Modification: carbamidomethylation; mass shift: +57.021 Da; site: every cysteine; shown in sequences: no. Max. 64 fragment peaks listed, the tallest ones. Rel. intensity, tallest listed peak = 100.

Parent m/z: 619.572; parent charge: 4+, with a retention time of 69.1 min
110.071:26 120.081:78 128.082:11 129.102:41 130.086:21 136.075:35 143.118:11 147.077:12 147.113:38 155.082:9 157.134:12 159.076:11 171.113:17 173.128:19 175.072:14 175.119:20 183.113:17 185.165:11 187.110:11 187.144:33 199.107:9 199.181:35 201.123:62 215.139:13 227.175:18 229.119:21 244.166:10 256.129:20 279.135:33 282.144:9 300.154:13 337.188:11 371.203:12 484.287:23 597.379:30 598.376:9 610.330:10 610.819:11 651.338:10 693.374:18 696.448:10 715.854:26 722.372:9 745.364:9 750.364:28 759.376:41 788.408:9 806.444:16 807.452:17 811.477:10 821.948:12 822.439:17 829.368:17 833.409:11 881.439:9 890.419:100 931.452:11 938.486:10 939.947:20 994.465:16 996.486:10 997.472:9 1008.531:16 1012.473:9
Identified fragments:
mz,ion
890.419,b15(2+)
120.081,imm F
129.102,y1-H2O
759.376,b13(2+)
147.113,y1
597.379,y5
750.364,b13-H2O(2+)
110.071,imm H
715.854,b12(2+)
484.287,y4
130.086,y1-NH3
939.947,b16(2+)
371.203,y3
931.452,b16-NH3(2+)
651.338,b11(2+)
996.486,b17(2+)
811.477,y7
696.448,y6
Proposed peptide: RLSTEEATRWAESFDVLLSHK (90%)
Formula: C109H171N31O35
Share of listed intensity explained: 42%
Bonds covered: 9 of 20
Organism: Mus musculus
Neutral mass: 2474.259 Da

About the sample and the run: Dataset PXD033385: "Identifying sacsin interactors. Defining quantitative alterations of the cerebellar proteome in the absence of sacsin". Species in the dataset: Homo sapiens and Mus musculus. Proteins were cut into peptides with trypsin. The fragmentation method was HCD.